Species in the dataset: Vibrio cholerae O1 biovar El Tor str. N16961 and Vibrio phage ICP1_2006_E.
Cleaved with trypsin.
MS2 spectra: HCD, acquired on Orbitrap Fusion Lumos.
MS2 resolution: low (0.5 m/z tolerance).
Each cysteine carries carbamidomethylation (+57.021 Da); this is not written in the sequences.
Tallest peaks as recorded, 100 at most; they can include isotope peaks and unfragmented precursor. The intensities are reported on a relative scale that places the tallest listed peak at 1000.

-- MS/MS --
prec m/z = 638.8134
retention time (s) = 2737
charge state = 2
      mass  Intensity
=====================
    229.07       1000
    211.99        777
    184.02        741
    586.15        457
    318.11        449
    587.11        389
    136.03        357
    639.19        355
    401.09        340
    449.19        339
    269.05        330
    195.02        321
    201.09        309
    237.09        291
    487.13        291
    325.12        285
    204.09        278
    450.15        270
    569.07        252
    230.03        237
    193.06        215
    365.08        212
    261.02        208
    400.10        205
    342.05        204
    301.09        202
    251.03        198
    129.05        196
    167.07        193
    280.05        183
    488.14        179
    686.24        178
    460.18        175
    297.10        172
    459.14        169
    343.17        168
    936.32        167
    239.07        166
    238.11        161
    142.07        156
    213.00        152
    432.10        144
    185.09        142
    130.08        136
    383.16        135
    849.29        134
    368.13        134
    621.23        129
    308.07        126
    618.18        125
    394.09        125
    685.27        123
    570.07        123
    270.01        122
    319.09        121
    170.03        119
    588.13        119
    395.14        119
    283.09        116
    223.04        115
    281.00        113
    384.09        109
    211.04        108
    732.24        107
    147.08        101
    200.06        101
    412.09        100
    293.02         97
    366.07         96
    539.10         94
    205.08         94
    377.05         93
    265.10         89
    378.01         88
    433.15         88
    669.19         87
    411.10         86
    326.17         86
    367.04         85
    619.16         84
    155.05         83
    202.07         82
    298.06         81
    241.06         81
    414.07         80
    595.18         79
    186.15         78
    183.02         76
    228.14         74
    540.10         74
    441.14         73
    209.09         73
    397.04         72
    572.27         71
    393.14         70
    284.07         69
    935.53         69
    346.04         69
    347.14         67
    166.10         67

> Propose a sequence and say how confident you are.
NNLSYVHMNGK
Confidence in the match: 99%
Other contenders: nothing close

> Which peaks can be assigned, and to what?
147.08 (y(1)) | 204.09 (y(2)) | 318.11 (y(3)) | 449.19 (y(4)) | 586.15 (y(5)) | 685.27 (y(6)) | 935.53 (y(8)) | 229.07 (b(2)) | 342.05 (b(3)) | 129.05 (y(1)-H2O) | 301.09 (y(3)-NH3) | 432.10 (y(4)-NH3) | 211.04 (b(2)-H2O) | 211.99 (b(2)-NH3) | 325.12 (b(3)-NH3) | 411.10 (b(4)-H2O) | 412.09 (b(4)-NH3) | 201.09 (a(2)) | 136.03 (Y immonium)

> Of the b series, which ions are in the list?
b2 and b3.

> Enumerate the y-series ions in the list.
y1, y2, y3, y4, y5, y6 and y8.

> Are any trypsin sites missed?
No site was missed.

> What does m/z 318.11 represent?
m/z 318.11 is assigned as y(3), that is, the last 3 residues (NGK), charge 1+.